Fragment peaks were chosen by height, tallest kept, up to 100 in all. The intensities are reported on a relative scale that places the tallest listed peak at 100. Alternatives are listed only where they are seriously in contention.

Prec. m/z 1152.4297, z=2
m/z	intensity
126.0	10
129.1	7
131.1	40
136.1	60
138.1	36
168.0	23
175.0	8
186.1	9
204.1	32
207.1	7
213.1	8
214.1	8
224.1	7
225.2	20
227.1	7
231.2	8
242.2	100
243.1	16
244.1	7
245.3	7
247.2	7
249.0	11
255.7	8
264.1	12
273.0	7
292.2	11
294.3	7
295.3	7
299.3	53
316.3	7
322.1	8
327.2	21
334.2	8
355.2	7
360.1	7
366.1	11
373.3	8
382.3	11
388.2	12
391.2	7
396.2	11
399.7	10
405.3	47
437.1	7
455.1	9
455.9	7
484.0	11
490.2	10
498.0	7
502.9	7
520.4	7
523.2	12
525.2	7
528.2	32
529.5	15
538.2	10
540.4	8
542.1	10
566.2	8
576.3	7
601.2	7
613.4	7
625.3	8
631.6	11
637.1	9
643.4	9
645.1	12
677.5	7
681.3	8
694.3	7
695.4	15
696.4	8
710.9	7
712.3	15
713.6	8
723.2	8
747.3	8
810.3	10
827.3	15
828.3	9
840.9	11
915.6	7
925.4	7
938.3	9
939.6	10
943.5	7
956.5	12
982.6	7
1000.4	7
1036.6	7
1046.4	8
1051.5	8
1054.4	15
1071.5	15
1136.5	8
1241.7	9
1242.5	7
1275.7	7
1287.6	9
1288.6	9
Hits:
1) LQYYYSTSEDEDS(ph)DHEDK, probability 99%
Modified residues: phosphorylation on S13; Formula: C94H131N22O44P; Source protein: Phosducin-like protein (Pdcl, Q9DBX2); Organism: Mus musculus; Measured neutral mass: 2302.845 Da; Order not fixed by the main ion series: L1-Q2, Y4-D10, E16-K18
What each peak is: 391.2 y3; 528.2 y4; 643.4 y5; 810.3 y6; 925.4 y7; 1054.4 y8; 242.2 b2; 405.3 b3; 129.1 y1-H2O; 245.3 y2-NH3; 373.3 y3-H2O; 625.3 y5-H2O; 712.3 y6-H3PO4; 827.3 y7-H3PO4; 956.5 y8-H3PO4; 1071.5 y9-H3PO4; 1287.6 y11-H3PO4; 224.1 b2-H2O; 225.2 b2-NH3; 388.2 b3-NH3; 214.1 a2; 540.4 a4; 136.1 imm Y; 828.3 y7-H3PO4 iso1

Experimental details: This sample is of Mus musculus origin. Spectra were acquired on Orbitrap Fusion Lumos. Fragment masses are of low resolution, good to about 0.5 m/z.